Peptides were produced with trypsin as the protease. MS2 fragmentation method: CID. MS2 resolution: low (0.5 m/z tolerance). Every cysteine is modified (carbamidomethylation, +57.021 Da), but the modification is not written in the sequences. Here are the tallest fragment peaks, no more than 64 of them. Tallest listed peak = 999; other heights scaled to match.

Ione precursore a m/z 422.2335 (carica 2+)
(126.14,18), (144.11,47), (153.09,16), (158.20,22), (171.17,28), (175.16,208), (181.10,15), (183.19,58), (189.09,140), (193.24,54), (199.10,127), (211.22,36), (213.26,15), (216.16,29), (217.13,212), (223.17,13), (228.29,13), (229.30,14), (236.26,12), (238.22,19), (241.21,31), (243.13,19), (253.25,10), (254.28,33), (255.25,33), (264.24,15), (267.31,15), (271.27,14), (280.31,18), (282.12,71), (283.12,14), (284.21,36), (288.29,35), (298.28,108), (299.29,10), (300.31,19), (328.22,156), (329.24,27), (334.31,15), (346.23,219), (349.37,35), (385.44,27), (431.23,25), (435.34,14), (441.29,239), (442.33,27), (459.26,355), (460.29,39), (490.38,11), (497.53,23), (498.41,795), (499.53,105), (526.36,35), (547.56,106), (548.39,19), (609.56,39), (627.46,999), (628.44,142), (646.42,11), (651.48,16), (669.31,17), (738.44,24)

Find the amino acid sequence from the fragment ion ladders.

Neutral precursor mass: 842.452 Da, from m/z 422.2335 at charge 2+.

The y-ion series, read from the C-terminus, with a start of 19.018 (water plus a proton):
y1 175.16: +156.14 = R
y2 288.29: +113.13 = L/I
y3 385.44: +97.15 = P
y4 498.41: +112.97 = L/I
y5 627.46: +129.05 = E
Step from the last y ion to MH+: 216.00 = possibly D + T, or E + S (order not shown)

In the b series, reading runs from the N-terminus and begins at a proton (1.007):
b2 217.13: +216.12 = possibly D + T, or E + S (order not shown)
b3 346.23: +129.10 = E
b4 459.26: +113.03 = L/I
Spacing between the final b ion and MH+ minus water: 366.19 = residues not identified by this step

These singly charged ions give only part of the sequence: (216.12 Da)ELPLR. L is written for L/I.

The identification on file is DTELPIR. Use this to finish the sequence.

The gap of 216.12 is DT, calculated 216.075.
Peptide mass: 842.450 Da (calculated).

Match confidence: 99%
Matched peaks: y1-NH3 (158.20), y1 (175.16), a2 (189.09), b2-H2O (199.10), b2 (217.13), y2 (288.29), b3-H2O (328.22), b3 (346.23), y3 (385.44), a4 (431.23), b4-H2O (441.29), b4-H2O M+1 (442.33), b4 (459.26), b4 M+1 (460.29), y4 (498.41), y4 M+1 (499.53), y5-H2O (609.56), y5 (627.46), y5 M+1 (628.44)